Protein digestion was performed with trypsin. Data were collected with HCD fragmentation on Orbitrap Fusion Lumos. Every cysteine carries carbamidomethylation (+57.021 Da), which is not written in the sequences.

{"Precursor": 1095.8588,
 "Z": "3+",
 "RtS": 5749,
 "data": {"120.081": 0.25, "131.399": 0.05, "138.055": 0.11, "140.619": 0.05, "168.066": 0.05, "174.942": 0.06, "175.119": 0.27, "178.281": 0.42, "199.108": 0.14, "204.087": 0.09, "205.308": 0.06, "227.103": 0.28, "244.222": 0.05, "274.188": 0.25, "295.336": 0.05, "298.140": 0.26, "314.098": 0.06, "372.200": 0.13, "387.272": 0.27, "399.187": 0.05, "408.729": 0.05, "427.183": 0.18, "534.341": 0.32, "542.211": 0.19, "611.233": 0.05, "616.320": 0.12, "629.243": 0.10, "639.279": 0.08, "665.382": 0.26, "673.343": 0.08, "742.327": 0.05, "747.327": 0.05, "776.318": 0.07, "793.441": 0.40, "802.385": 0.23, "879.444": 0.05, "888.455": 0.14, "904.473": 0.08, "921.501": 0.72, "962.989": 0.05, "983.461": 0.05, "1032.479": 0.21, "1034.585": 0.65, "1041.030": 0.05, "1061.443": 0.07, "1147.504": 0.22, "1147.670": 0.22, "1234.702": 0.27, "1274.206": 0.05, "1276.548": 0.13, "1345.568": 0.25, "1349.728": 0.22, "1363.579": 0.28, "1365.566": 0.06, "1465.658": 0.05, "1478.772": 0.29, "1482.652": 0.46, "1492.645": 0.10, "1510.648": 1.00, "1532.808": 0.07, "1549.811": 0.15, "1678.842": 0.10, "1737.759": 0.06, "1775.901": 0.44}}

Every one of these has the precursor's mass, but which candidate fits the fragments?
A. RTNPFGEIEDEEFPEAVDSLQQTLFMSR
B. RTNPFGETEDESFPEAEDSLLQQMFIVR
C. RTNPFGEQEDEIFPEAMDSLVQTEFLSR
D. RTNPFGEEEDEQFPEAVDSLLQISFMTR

Choose B, RTNPFGETEDESFPEAEDSLLQQMFIVR.

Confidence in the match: high
Annotation:
- 175.119: y1
- 274.188: y2
- 387.272: y3
- 534.341: y4
- 665.382: y5
- 793.441: y6
- 921.501: y7
- 1034.585: y8
- 1147.670: y9
- 1234.702: y10
- 1349.728: y11
- 1478.772: y12
- 1549.811: y13
- 1678.842: y14
- 1775.901: y15
- 888.455: y15^2
- 372.200: b3
- 616.320: b5
- 673.343: b6
- 802.385: b7
- 1032.479: b9
- 1147.504: b10
- 1276.548: b11
- 1363.579: b12
- 1510.648: b13
- 904.473: y7-NH3
- 879.444: y15-H2O^2
- 1345.568: b12-H2O
- 1492.645: b13-H2O
- 1482.652: a13
- 199.108: int. PE-CO
- 227.103: int. PE
- 298.140: int. PEA
- 427.183: int. PEAE
- 542.211: int. PEAED
- 629.243: int. PEAEDS
- 120.081: F immonium